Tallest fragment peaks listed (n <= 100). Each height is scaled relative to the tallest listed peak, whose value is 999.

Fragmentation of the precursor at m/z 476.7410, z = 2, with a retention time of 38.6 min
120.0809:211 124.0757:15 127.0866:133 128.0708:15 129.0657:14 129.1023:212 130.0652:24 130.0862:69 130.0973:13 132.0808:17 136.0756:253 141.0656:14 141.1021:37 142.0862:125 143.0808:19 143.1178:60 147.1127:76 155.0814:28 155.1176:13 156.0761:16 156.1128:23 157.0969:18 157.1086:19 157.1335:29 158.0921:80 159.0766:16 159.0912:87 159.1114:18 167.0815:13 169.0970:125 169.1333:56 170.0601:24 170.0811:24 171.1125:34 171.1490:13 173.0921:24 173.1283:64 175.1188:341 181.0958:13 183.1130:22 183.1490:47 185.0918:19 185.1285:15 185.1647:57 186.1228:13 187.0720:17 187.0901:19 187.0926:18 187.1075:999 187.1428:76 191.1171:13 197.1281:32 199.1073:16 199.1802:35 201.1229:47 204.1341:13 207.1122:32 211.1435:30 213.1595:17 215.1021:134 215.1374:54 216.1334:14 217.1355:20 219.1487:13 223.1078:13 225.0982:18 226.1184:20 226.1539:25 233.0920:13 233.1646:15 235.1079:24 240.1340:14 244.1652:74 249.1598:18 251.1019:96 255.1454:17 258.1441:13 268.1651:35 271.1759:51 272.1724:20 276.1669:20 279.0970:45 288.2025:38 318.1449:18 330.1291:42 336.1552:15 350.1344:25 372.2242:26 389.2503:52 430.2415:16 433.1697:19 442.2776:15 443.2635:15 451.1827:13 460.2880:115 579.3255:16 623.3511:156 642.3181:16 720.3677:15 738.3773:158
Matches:
  DVDYATLR, 98%
Modifications: none; Theoretical neutral mass: 951.4662 Da; Precursor error: +1.3 ppm; Measured neutral mass: 951.467 Da; Order taken from the database: D1-V2
Peak assignments: 136.0756: Y immonium | 155.0814: AT-H2O internal | 157.1086: y1-H2O | 158.0921: y1-NH3 | 173.0921: AT internal | 175.1188: y1 | 187.1075: a2 | 187.1428: TL-CO internal | 197.1281: TL-H2O internal | 207.1122: YA-CO internal | 215.1021: b2 | 215.1374: TL internal | 235.1079: YA internal | 251.1019: DY-CO internal | 271.1759: y2-NH3 | 279.0970: DY internal | 288.2025: y2 | 318.1449: YAT-H2O internal | 330.1291: b3 | 336.1552: YAT internal | 350.1344: DYA internal | 372.2242: y3-NH3 | 389.2503: y3 | 442.2776: y4-H2O | 443.2635: y4-NH3 | 451.1827: DYAT internal | 460.2880: y4 | 623.3511: y5 | 720.3677: y6-H2O | 738.3773: y6

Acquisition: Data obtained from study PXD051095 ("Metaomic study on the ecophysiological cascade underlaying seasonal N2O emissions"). Bead-beating in TEAB/NaDOC/B-PER, TCA precipitation, urea, DTT/IAA, trypsin digestion, HLB SPE; nanoLC C18 150-min gradient on Q Exactive Plus, DDA top10 HCD. For digestion, trypsin was used. Instrument and fragmentation method: Q Exactive Plus, HCD.